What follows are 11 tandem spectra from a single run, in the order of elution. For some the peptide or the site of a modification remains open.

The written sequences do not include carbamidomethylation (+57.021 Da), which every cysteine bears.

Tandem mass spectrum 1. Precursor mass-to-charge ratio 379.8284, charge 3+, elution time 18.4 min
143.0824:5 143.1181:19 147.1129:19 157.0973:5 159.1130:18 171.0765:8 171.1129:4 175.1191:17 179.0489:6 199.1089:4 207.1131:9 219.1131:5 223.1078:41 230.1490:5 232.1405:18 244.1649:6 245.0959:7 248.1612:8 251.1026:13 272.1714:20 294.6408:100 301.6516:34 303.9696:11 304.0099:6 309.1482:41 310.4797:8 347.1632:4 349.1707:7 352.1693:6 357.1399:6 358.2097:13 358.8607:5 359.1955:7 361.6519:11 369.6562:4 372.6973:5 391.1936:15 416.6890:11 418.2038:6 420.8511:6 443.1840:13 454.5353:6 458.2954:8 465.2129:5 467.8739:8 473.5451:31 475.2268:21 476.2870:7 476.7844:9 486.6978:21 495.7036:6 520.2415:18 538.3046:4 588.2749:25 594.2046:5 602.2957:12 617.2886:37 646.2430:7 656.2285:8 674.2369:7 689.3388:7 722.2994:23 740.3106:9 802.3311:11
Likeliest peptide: unidentified
Neutral mass: 1136.463 Da

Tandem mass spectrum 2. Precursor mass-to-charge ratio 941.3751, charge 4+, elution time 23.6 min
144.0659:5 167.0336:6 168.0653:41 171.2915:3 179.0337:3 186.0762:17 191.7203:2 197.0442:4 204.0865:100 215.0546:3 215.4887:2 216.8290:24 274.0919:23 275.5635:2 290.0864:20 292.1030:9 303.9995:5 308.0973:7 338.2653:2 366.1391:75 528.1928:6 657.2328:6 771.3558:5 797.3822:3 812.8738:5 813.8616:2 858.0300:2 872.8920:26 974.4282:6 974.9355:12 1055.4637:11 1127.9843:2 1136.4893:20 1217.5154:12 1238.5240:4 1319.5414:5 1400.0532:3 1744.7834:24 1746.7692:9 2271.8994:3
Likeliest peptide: none found
Neutral mass: 3761.471 Da

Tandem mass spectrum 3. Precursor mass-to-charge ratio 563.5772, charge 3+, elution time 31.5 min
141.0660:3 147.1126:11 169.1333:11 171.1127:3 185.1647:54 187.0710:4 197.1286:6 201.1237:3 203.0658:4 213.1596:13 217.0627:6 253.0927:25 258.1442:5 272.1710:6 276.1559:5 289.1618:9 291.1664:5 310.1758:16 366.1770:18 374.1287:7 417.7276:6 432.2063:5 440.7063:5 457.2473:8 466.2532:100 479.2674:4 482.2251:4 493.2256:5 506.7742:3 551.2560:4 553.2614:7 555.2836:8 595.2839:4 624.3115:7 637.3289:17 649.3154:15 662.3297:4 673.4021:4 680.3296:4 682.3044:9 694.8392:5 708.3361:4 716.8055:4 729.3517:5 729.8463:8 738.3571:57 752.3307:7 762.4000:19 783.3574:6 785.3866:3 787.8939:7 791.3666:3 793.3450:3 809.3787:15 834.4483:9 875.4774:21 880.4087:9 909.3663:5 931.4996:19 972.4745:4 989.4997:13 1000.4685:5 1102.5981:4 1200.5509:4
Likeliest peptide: unidentified
Neutral mass: 1687.710 Da

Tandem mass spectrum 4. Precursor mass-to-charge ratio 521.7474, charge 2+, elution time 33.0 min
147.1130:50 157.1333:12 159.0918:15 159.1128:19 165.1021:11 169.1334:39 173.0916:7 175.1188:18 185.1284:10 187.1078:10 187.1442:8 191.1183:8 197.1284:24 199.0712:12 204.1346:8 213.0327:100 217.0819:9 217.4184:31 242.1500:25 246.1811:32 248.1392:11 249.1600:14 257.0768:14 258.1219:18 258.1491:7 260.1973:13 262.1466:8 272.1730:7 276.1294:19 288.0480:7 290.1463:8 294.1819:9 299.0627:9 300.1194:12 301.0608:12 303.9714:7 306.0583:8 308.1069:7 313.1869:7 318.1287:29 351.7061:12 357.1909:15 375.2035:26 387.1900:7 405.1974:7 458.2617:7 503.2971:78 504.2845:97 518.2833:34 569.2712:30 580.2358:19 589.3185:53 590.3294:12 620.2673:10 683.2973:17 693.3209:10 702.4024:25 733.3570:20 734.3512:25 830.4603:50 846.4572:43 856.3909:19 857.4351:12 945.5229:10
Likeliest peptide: no confident match
Neutral mass: 1041.480 Da

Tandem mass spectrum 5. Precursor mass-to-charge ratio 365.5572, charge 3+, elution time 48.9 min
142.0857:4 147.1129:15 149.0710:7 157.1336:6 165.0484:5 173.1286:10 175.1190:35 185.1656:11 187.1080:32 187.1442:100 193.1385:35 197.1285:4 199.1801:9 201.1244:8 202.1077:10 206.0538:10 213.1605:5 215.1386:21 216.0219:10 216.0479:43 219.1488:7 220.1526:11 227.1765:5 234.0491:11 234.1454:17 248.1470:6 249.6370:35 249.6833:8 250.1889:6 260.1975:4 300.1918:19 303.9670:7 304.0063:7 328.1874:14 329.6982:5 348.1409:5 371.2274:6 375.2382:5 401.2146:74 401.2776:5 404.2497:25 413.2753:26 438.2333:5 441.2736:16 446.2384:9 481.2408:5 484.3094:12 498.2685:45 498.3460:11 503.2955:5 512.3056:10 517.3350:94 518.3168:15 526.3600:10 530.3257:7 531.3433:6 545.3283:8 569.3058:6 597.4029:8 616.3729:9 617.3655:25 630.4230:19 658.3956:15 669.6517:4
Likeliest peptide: no peptide assigned
Neutral mass: 1093.650 Da

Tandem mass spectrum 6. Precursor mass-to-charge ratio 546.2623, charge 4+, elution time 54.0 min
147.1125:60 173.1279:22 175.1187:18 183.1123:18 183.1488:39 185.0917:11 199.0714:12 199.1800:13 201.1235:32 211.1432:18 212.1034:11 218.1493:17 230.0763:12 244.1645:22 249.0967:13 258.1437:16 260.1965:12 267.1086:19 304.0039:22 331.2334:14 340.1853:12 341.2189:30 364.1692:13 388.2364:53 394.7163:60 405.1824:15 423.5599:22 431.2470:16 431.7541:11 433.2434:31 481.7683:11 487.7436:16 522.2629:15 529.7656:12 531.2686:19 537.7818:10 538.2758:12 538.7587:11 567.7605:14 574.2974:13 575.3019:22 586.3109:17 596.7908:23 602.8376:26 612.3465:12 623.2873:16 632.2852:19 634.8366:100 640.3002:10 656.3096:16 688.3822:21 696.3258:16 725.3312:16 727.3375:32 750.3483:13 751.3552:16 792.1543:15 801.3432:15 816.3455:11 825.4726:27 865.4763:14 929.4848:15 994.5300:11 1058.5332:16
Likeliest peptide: no confident match
Neutral mass: 2181.020 Da

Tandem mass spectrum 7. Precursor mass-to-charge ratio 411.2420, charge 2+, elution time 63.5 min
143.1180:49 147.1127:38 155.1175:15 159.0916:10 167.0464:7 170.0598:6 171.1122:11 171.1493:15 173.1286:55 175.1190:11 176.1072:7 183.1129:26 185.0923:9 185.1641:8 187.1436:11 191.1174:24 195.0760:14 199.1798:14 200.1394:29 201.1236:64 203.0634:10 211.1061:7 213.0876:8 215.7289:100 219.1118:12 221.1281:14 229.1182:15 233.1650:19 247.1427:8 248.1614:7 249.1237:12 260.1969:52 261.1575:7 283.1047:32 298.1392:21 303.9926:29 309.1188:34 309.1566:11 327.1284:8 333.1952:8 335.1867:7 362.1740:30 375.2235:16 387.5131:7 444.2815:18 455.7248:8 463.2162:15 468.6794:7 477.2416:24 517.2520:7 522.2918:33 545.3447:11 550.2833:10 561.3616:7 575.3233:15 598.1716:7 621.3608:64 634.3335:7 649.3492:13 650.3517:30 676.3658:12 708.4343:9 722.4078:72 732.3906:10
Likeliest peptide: VTVFDLK - 95%
Formula: C39H64N8O11; Neutral mass: 820.469 Da
Peak assignments:
147.1127: y(1)
173.1286: a(2)
183.1129: b(2)-H2O
201.1236: b(2)
260.1969: y(2)
362.1740: internal-VFD
375.2235: y(3)
463.2162: internal-TVFD
522.2918: y(4)
621.3608: y(5)
722.4078: y(6)

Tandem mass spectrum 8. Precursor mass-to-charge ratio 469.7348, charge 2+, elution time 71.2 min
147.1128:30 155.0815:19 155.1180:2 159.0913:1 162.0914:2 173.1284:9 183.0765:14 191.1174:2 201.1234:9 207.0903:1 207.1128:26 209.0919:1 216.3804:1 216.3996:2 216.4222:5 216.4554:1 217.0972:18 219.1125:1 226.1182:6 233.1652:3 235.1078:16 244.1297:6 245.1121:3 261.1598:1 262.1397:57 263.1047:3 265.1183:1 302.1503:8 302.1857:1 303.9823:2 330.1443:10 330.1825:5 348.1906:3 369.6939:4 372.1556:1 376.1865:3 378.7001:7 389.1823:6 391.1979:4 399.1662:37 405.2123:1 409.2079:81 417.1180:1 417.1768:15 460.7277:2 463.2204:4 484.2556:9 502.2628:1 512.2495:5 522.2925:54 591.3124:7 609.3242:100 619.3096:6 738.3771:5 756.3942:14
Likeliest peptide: unidentified
Neutral mass: 937.455 Da

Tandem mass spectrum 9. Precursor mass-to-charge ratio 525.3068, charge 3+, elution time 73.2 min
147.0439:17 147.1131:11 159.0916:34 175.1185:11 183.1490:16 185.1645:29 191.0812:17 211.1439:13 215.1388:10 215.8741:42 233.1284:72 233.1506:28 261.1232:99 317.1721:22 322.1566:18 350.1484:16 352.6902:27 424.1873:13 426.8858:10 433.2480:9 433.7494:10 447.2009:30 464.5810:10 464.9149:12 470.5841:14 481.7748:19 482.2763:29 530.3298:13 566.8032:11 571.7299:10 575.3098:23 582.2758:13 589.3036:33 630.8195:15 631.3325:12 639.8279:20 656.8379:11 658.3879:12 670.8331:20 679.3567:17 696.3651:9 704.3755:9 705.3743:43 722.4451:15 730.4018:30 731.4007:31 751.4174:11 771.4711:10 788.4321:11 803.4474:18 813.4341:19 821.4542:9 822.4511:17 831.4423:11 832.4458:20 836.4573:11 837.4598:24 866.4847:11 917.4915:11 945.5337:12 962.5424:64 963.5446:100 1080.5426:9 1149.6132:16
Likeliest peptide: no peptide assigned
Neutral mass: 1572.899 Da

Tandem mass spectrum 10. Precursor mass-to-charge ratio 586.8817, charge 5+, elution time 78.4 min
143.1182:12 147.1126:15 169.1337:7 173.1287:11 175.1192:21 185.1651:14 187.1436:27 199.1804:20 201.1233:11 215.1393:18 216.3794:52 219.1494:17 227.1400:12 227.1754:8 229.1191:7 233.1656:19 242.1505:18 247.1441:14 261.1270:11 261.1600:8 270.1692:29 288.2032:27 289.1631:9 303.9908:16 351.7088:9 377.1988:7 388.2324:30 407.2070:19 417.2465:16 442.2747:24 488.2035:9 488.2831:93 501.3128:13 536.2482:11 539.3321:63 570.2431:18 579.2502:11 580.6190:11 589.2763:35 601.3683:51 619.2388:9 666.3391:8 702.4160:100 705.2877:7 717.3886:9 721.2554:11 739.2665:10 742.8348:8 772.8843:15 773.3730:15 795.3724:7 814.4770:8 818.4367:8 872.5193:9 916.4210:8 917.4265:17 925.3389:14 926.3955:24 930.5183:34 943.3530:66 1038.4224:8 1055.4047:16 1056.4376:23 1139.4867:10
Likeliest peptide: not identified
Neutral mass: 2929.372 Da
Several fragments fit a peptide of similar m/z: EANHDGDFGITLAELR (3+, m/z 586.62): y(1) 175.1192, y(2) 288.2032, y(3) 417.2465, y(4) 488.2831, y(5) 601.3683, y(6) 702.4160, b(7) 739.2665, y(8) 872.5193, b(9) 943.3530, b(10) 1056.4376

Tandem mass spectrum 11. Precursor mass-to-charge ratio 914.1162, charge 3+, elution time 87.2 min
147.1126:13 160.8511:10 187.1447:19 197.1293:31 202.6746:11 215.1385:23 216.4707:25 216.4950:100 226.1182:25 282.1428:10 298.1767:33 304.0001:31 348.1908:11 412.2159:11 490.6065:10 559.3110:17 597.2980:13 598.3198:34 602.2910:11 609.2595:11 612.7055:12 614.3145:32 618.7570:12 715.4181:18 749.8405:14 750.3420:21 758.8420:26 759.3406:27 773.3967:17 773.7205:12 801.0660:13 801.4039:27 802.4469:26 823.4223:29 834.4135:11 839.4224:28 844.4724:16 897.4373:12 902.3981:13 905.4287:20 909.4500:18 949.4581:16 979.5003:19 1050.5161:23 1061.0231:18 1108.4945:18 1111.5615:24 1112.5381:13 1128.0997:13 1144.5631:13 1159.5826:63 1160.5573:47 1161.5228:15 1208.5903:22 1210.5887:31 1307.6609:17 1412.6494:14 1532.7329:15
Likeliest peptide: not identified
Neutral mass: 2739.327 Da

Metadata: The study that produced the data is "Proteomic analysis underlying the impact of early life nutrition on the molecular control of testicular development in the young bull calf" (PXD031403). The sample was obtained from Bos taurus. Sample conditions: material: testes parenchyma. Protease for the digest: trypsin. Spectra were acquired by HCD fragmentation; the instrument was Q Exactive.